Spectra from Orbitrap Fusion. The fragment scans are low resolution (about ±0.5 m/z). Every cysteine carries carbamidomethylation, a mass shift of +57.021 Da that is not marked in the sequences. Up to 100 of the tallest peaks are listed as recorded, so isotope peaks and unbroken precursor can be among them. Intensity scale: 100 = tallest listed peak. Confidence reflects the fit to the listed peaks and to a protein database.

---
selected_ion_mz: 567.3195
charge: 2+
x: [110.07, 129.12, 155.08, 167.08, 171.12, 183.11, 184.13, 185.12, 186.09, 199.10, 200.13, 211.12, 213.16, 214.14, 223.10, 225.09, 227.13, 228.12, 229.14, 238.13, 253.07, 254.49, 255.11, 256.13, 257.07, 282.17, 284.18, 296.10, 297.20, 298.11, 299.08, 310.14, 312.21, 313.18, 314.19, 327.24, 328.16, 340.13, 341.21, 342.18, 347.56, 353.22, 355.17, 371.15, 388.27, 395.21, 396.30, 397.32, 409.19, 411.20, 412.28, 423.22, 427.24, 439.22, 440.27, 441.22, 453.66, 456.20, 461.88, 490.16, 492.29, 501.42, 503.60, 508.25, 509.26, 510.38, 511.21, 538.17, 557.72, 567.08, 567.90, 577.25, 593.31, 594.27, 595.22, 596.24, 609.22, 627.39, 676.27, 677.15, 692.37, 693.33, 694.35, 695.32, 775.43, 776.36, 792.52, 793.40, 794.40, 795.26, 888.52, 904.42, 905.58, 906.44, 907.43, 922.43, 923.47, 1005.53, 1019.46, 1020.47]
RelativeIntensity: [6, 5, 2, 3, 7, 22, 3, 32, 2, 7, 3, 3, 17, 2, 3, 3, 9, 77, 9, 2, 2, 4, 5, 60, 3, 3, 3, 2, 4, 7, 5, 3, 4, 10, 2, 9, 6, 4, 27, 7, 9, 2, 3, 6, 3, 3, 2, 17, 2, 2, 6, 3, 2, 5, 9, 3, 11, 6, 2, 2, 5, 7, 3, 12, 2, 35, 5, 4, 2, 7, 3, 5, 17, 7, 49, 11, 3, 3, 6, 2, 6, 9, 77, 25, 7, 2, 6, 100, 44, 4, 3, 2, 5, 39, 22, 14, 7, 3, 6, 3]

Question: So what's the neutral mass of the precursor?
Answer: Neutral mass = 2 × (m/z − 1.00728) = 1132.624 Da.

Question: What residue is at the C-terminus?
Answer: R, that is, arginine.

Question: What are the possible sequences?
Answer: GAVIVVSHDAR(+10) [99%]

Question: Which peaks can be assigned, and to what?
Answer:
y1: 185.12
y2: 256.13
y3: 371.15
y4: 508.25
y5: 595.22
y6: 694.35
y6^2+: 347.56
y7: 793.40
y7^2+: 397.32
y8: 906.44
y8^2+: 453.66
y9: 1005.53
b2: 129.12
b3: 228.12
b4: 341.21
b5: 440.27
y1-18: 167.08
y2-18: 238.13
y5-18: 577.25
y7-18: 775.43
y8-18: 888.52
a4: 313.18
a5: 412.28
immonium H: 110.07
b5 isotope: 441.22
y4 isotope: 509.26
y5 isotope: 596.24
y6 isotope: 695.32
y7 isotope: 794.40
y8 isotope: 907.43

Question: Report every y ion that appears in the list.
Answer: y1, y2, y3, y4, y5, y6, y7, y8 and y9.

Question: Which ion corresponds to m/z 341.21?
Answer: The ion b4 accounts for m/z 341.21: the first 4 residues (GAVI), charge 1+.

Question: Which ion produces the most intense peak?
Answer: The m/z 793.40 peak is y7, meaning the last 7 residues (VVSHDAR), charge 1+.

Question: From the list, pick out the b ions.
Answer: b2, b3, b4 and b5.